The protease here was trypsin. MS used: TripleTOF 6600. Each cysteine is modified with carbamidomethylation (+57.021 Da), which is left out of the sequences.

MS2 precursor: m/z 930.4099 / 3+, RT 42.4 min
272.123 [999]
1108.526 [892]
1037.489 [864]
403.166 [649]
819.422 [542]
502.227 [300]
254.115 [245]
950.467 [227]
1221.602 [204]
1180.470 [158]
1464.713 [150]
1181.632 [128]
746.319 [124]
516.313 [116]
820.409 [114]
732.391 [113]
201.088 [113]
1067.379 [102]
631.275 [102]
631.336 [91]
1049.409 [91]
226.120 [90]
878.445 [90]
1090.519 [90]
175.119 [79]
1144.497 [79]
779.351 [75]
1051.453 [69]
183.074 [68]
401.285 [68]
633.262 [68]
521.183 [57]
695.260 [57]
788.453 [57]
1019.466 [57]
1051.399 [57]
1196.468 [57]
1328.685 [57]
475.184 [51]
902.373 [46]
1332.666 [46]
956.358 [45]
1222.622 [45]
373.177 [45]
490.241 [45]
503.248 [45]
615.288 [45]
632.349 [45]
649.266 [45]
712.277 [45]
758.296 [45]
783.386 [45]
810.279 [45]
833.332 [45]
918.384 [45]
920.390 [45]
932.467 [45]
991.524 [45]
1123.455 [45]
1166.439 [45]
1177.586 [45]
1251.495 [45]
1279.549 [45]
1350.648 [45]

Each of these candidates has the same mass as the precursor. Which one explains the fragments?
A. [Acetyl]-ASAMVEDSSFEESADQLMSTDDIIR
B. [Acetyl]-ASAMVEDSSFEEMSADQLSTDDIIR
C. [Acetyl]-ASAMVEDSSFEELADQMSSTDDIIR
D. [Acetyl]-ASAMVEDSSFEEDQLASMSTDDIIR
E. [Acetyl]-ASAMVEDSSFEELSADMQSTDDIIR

Chosen: D ([Acetyl]-ASAMVEDSSFEEDQLASMSTDDIIR). b and y ions matched in the spectrum: 16 for A, 15 for B, 16 for C, 19 for D and 15 for E.

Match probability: 0.99
Fragment annotation:
* 272.123 = b3
* 1108.526 = y10
* 1037.489 = y9
* 403.166 = b4
* 819.422 = y7
* 502.227 = b5
* 254.115 = b3-H2O
* 950.467 = y8
* 1221.602 = y11
* 1464.713 = y13
* 516.313 = y4
* 732.391 = y6
* 201.088 = b2
* 631.275 = b6
* 631.336 = y5
* 1049.409 = b10-H2O
* 1090.519 = y10-H2O
* 175.119 = y1
* 1144.497 = y20++
* 183.074 = b2-H2O
* 401.285 = y3
* 521.183 = internal FEED
* 1019.466 = y9-H2O
* 1196.468 = b11
* 475.184 = internal MVED
* 902.373 = b9-H2O
* 1332.666 = y12-NH3
* 833.332 = b8
* 932.467 = y8-H2O